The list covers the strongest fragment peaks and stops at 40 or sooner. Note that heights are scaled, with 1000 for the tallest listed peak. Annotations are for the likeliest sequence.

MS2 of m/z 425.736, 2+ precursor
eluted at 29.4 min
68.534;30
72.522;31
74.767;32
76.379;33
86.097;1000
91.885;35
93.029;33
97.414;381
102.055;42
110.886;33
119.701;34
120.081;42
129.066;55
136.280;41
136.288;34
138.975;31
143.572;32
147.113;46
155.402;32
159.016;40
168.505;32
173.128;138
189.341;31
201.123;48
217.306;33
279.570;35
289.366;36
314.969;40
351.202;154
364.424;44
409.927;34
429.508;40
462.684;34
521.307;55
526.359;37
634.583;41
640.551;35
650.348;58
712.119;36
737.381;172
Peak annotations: y1 = 147.113, y3 = 351.202, y5 = 521.307, y6 = 650.348, y7 = 737.381, b2 = 201.123, a2 = 173.128, Imm-L/I = 86.097, Imm-E = 102.055, Imm-F = 120.081
Ranking:
  LSEGLGFK [likely]
  LSDAIGFK [long shot]
The fragments do not clearly separate these candidates.

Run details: The material is from Glycine max. Sample conditions: material: seed (soy ingredient); extract: Tris-HCl urea DTT PVPP buffer, tryptic digest. The protease used was trypsin. Mass spectrometer Q Exactive, fragmentation HCD.